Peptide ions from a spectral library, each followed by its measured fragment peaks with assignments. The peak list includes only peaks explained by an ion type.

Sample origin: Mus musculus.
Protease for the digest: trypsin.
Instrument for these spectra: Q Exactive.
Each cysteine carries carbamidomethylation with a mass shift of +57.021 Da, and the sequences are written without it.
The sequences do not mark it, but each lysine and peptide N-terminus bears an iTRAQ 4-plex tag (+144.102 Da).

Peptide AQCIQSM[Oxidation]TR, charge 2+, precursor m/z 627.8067
• 975.470; 47.6% y8-CH4SO
• 847.408; 41.1% y7-CH4SO
• 745.380; 16.5% b5
• 687.381; 14.7% y6-CH4SO
• 617.319; 25.7% b4
• 595.807; 100.0% prec-CH4SO(2+)
• 589.327; 11.3% a4
• 574.294; 15.3% y5-CH4SO
• 504.237; 26.2% b3
• 476.241; 13.2% a3
• 276.166; 11.8% y2
• 259.140; 18.1% y2-NH3
• 216.146; 21.4% b1
• 188.151; 23.6% a1
• 175.119; 39.0% y1
• 145.109; 31.9% tag ion
Posterior probability: 0.99

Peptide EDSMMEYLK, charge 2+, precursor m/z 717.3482
• 1045.521; 12.0% y7
• 867.335; 26.8% b6
• 827.446; 16.0% y5
• 738.291; 15.7% b5
• 696.404; 10.8% y4
• 607.251; 22.2% b4
• 589.242; 19.6% b4-H2O
• 579.256; 14.4% a4
• 567.362; 30.2% y3
• 476.211; 26.0% b3
• 458.201; 13.9% b3-H2O
• 404.298; 45.6% y2
• 389.178; 27.9% b2
• 291.215; 100.0% y1
• 274.151; 14.2% b1
• 261.090; 10.8% int. ME
• 246.156; 17.6% a1
• 145.108; 40.7% tag ion
• 136.076; 32.2% Y immonium
Posterior probability: 0.99